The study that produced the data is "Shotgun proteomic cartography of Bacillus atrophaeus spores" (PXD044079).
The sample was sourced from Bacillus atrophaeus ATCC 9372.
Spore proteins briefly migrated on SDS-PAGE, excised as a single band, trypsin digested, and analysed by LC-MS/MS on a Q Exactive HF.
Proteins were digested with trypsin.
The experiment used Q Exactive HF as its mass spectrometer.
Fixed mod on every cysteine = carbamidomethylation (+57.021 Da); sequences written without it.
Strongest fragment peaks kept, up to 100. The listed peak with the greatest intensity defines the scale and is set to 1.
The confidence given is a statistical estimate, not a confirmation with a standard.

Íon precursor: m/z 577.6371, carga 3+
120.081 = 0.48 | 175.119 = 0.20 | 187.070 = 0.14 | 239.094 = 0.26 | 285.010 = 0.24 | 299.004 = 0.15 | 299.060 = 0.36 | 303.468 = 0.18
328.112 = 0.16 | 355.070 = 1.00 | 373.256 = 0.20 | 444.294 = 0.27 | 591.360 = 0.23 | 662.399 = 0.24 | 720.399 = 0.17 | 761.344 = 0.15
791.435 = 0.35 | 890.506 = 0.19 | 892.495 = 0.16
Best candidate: GETPDDLLVEAFAVVR, 0.99
Mods: none
Calculated mass: 1729.8887 Da
Error: +0.5 ppm
Backbone bonds with an ion: 8 of 15
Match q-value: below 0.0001
Species: Bacillus atrophaeus
Precursor neutral mass: 1729.889 Da
Peaks accounted for: 120.08 (Imm-F), 175.12 (y1), 187.07 (b2), 328.11 (PDD internal), 373.26 (y3), 444.29 (y4), 591.36 (y5), 662.40 (y6), 791.44 (y7), 890.51 (y8)